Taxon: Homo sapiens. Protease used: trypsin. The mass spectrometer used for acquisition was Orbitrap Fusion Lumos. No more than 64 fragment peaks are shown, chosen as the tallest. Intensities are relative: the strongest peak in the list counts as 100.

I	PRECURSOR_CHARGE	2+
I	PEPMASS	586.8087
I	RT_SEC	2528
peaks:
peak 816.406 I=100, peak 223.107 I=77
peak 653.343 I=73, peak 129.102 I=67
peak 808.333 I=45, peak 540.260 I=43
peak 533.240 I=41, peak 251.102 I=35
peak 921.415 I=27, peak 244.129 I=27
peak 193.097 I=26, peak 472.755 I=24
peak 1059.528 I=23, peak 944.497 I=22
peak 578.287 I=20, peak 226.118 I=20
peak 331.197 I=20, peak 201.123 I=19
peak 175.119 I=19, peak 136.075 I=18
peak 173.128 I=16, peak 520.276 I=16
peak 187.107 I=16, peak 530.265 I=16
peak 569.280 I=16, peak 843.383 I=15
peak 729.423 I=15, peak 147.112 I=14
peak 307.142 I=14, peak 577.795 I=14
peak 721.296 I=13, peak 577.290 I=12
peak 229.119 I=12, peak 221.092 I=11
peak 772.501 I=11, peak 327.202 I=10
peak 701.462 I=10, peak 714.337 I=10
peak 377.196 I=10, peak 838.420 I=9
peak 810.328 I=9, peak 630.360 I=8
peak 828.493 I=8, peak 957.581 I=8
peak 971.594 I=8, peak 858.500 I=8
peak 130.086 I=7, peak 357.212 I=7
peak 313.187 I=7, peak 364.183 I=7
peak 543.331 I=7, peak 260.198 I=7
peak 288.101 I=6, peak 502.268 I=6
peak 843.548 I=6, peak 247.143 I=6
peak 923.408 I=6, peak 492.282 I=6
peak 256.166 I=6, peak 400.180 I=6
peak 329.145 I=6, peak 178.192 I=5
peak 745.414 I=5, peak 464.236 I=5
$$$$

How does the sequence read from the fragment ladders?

Neutral precursor mass: 1171.603 Da, from m/z 586.8087 at charge 2+.

Take water plus a proton (19.018) as the start and read the y series from the C-terminus:
y1 175.119: +156.101 = R
y3 377.196: +202.077 = possibly A + M, or D + S, or T + T (order not shown)
y4 540.260: +163.064 = Y
y5 653.343: +113.083 = L/I
y6 816.406: +163.063 = Y
y7 944.497: +128.091 = K
y8 1059.528: +115.031 = D
From the final y ion to the whole peptide (MH+): 113.08 = L/I

Starting from a proton (1.007), the b series reads from the N-terminus:
b2 229.119: +228.112 = possibly D + L/I, or E + V, or M + P (order not shown)
b3 357.212: +128.093 = K
b4 520.276: +163.064 = Y

These singly charged ions give only part of the sequence: LDKYLY[202.077]R. L is written for L/I.

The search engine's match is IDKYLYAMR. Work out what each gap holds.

202.077 = AM (calculated 202.078)
Peptide mass: 1171.606 Da (calculated).

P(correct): 0.99
Fragment matches: imm(Y) (136.075) | y1 (175.119) | a2 (201.123) | b2 (229.119) | b3 (357.212) | y3 (377.196) | y7-NH3++ (464.236) | y7++ (472.755) | a4 (492.282) | b4-H2O (502.268) | b4 (520.276) | y8++ (530.265) | y4 (540.260) | y5 (653.343) | y6 (816.406) | y7 (944.497) | y8 (1059.528)
Probable co-eluting peptide: SYLSGMPEC[Carbamidomethyl]K [z=2] - y1 (147.112) | b2 (251.102) | y2 (307.142) | b3 (364.183) | y4 (533.240) | y6 (721.296) | y7 (808.333) | y8 (921.415)